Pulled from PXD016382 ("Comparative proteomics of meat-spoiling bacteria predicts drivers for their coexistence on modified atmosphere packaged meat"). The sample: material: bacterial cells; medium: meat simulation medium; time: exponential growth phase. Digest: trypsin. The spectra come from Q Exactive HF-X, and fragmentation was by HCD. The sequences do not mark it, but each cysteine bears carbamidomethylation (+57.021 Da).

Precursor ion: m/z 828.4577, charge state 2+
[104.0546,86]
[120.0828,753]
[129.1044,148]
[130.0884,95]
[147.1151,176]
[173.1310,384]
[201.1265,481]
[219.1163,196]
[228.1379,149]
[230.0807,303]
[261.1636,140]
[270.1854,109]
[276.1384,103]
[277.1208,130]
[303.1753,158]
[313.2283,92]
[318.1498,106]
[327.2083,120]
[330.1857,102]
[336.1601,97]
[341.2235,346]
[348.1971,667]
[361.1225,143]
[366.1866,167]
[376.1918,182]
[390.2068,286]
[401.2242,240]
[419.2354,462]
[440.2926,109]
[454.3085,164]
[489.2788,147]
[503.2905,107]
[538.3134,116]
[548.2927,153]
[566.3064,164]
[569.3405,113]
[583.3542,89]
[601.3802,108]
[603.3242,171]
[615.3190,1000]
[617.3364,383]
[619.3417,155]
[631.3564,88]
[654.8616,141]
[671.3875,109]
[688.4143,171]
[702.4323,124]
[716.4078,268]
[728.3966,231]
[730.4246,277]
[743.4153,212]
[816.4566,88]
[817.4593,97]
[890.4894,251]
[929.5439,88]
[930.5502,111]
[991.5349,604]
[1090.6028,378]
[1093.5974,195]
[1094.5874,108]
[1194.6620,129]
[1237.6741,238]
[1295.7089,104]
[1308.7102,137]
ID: SLFAFVTFKPQNEK, probability 0.99
Modifications: none; Mass error: +17.5 ppm; Bonds covered: 10 of 13
Ions assigned:
F immonium: 120.0828
y1-H2O: 129.1044
y1-NH3: 130.0884
y1: 147.1151
a2: 173.1310
b2: 201.1265
internal FA: 219.1163
internal LF: 261.1636
b3-H2O: 330.1857
b3: 348.1971
internal FAF: 366.1866
y3: 390.2068
b4-H2O: 401.2242
b4: 419.2354
a5: 538.3134
b5-H2O: 548.2927
b5: 566.3064
y5: 615.3190
y10++: 619.3417
y11++: 654.8616
y12++: 728.3966
y6: 743.4153
y7: 890.4894
y8: 991.5349
y9: 1090.6028
y10: 1237.6741
y11: 1308.7102